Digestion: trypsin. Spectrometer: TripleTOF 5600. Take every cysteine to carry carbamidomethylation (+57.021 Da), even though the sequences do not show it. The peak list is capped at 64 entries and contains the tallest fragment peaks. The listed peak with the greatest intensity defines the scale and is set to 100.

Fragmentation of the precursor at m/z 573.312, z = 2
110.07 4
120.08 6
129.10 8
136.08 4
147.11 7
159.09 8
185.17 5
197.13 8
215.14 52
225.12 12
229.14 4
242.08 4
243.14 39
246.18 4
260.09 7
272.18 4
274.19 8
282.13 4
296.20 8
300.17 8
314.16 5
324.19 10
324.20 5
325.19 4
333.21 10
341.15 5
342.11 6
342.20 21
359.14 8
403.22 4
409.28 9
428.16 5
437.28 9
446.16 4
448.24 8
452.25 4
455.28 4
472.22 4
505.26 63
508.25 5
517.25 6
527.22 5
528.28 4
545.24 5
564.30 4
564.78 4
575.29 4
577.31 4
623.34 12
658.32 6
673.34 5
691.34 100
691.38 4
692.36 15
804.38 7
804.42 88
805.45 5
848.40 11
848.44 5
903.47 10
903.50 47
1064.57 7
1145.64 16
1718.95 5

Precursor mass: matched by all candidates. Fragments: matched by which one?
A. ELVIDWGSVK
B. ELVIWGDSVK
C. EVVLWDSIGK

Option B, ELVIWGDSVK. Totals of matched b and y ions: 10 for A, 12 for B and 1 for C.

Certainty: almost certain, 99%
Peak assignments:
y1	147.11
y2	246.18
y3	333.21
y4	448.24
y5	505.26
y6	691.34
y7	804.42
y8	903.50
y8^2	452.25
b2	243.14
b3	342.20
b4	455.28
y6-H2O	673.34
b2-H2O	225.12
b3-H2O	324.19
b4-H2O	437.28
a2	215.14
internal IW-CO	272.18
internal IW	300.17
internal WGDS	446.16
internal IWGD	472.22
imm. W	159.09